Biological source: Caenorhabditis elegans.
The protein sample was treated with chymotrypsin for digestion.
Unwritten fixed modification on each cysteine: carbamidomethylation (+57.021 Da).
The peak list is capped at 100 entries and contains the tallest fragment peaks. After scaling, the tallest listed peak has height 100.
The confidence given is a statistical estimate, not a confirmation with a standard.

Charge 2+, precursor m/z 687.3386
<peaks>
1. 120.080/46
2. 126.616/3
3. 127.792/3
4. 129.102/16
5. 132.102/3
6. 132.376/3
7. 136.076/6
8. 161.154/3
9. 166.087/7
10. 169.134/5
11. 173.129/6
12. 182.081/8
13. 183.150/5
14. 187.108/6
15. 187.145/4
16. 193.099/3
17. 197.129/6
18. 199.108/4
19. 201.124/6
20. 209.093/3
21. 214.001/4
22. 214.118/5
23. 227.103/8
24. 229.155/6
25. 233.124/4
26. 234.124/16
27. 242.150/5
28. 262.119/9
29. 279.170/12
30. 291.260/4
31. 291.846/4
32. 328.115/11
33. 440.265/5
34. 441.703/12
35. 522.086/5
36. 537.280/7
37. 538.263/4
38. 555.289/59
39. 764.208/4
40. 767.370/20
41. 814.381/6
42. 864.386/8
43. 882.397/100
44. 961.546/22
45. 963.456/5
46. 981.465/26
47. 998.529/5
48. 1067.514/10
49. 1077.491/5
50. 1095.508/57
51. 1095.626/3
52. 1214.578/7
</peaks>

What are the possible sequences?
RPVSDPDDVNFL (near certain)

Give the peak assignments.
120.08 imm(F); 132.10 y1; 169.13 int. PV-CO; 187.11 int. VS; 197.13 int. PV; 214.12 int. VN; 234.12 int. NF-CO; 262.12 int. NF; 279.17 y2; 328.12 int. DPD; 440.27 b4; 441.70 b8++; 537.28 b5-H2O; 538.26 b5-NH3; 555.29 b5; 767.37 b7; 864.39 b8-H2O; 882.40 b8; 963.46 b9-H2O; 981.47 b9; 1067.51 a10; 1077.49 b10-H2O; 1095.51 b10